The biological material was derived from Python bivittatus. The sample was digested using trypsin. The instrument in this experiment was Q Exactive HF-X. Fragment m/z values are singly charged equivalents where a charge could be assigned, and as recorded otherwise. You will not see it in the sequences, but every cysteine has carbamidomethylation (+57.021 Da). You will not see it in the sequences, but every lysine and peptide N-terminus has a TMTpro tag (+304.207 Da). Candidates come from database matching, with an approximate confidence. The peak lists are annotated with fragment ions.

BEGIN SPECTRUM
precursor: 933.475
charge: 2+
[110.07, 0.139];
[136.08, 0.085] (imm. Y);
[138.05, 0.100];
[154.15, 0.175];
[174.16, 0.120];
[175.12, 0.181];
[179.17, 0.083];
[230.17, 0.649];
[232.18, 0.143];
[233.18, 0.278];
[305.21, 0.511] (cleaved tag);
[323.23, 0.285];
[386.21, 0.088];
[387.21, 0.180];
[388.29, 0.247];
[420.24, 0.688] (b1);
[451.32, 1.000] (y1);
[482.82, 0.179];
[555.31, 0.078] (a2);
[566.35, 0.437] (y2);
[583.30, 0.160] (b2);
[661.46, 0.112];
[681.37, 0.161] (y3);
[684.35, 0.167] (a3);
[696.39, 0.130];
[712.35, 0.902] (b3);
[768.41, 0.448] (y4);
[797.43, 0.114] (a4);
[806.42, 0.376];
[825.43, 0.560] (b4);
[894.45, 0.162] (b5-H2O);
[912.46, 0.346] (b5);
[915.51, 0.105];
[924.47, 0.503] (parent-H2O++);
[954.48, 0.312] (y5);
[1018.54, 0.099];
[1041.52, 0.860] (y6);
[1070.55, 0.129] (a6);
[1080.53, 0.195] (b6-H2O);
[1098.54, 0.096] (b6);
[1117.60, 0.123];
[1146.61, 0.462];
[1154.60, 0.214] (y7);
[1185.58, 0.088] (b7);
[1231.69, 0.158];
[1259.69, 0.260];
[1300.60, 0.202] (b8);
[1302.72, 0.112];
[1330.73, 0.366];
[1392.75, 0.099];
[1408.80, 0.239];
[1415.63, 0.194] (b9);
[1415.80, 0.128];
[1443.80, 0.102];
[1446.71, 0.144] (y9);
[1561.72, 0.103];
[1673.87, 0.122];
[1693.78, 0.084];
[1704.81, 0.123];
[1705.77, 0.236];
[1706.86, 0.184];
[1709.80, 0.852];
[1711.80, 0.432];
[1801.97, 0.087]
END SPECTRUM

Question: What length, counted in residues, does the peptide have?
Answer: 10 amino acid residues.

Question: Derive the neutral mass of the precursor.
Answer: 1864.935 Da, obtained as 2 × (m/z − 1.00728).

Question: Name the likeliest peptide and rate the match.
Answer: DYEISWSDDK
Confidence: confident, 99%

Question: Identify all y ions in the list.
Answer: y1, y2, y3, y4, y5, y6, y7 and y9.

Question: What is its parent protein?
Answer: 14 kDa phosphohistidine phosphatase (PHPT1, A0A9F2WHF3), residues 110 to 119.

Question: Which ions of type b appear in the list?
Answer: b1, b2, b3, b4, b5, b6, b7, b8 and b9.

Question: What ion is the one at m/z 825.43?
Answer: Assignment for m/z 825.43: b4, i.e. the first 4 residues (DYEI), charge 1+.